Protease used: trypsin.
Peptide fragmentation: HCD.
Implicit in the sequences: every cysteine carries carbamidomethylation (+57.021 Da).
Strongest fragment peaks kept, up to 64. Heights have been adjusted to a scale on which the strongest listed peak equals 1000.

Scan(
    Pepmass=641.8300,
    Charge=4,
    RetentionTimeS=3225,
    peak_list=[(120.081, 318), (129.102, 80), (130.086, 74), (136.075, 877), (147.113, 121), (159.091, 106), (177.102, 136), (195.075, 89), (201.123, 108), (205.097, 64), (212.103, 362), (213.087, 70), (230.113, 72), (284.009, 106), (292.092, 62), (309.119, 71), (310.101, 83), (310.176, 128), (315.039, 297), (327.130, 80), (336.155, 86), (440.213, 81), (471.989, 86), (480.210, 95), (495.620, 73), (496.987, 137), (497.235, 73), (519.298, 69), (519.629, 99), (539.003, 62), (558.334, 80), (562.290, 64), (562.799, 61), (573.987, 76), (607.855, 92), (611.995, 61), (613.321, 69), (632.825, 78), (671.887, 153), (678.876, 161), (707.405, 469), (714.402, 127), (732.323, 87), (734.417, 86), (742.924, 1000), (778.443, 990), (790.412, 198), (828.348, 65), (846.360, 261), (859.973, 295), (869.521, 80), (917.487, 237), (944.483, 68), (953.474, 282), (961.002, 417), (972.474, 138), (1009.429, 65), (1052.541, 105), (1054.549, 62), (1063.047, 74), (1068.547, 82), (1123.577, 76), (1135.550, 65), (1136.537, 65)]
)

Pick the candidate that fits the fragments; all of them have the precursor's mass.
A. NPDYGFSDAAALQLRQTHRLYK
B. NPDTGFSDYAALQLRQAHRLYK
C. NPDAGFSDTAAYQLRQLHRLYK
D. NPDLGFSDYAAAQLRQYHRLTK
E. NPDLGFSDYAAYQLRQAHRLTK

Option D: NPDLGFSDYAAAQLRQYHRLTK. Matches (b and y ions) = 6 for A, 4 for B, 4 for C, 19 for D and 17 for E.

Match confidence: 0.98
Matched peaks: {"y1": 147.113, "y9++": 607.855, "y10++": 671.887, "y11++": 707.405, "y12++": 742.924, "y12+++": 495.620, "y13++": 778.443, "y13+++": 519.298, "y14++": 859.973, "y15++": 917.487, "y15+++": 611.995, "y16++": 961.002, "y18++": 1063.047, "y21++++": 613.321, "b2": 212.103, "b3": 327.130, "b4": 440.213, "b5": 497.235, "b8": 846.360, "b9": 1009.429, "y1-H2O": 129.102, "y1-NH3": 130.086, "y12-NH3++": 734.417, "b2-NH3": 195.075, "b3-H2O": 309.119, "b3-NH3": 310.101, "b5-NH3": 480.210, "b8-H2O": 828.348, "internal-GF-CO": 177.102, "internal-GF": 205.097, "internal-PD": 213.087, "immonium F": 120.081, "immonium Y": 136.075, "y13+++ iso1": 519.629}